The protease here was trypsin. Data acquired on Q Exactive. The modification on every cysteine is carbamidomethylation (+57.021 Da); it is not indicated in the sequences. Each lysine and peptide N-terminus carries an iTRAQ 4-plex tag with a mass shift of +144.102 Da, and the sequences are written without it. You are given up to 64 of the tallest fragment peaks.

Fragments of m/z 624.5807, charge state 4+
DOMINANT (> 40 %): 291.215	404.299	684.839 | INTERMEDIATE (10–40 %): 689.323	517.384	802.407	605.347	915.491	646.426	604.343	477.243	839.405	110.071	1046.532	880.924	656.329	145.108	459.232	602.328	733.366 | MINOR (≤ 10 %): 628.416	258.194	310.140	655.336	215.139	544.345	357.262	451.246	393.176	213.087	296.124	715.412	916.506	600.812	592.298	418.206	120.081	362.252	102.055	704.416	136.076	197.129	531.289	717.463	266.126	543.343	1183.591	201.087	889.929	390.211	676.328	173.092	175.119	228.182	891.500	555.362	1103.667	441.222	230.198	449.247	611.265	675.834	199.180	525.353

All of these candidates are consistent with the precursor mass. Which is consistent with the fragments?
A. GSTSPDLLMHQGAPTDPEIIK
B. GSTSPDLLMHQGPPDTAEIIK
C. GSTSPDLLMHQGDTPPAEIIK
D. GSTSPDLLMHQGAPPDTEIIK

B fits best. Counting the matched b and y ions gives 14 for A, 18 for B, 16 for C and 14 for D.

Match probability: 99%
Annotated peaks: {"291.215": "y1 +K", "404.299": "y2 +I", "517.384": "y3 +I", "646.426": "y4 +E", "717.463": "y5 +A", "390.211": "b3 +GST", "477.243": "b4 +S", "689.323": "b6 +PD", "802.407": "b7 +L", "915.491": "b8 +L", "1046.532": "b9 +M", "1183.591": "b10 +H", "592.298": "b10++", "656.329": "b11++ +Q", "684.839": "b12++ +G", "733.366": "b13++ +P", "839.405": "b15++ +PD", "889.929": "b16++ +T", "628.416": "y4-H2O", "916.506": "y7-NH3", "459.232": "b4-H2O", "675.834": "b12-H2O++", "676.328": "b12-NH3++", "880.924": "b16-H2O++", "449.247": "a4", "173.092": "internal TA", "201.087": "internal AE", "213.087": "internal PD", "266.126": "internal HQ", "310.140": "internal PPD", "611.265": "internal PPDTAE", "102.055": "immonium E", "110.071": "immonium H", "145.108": "whole tag"}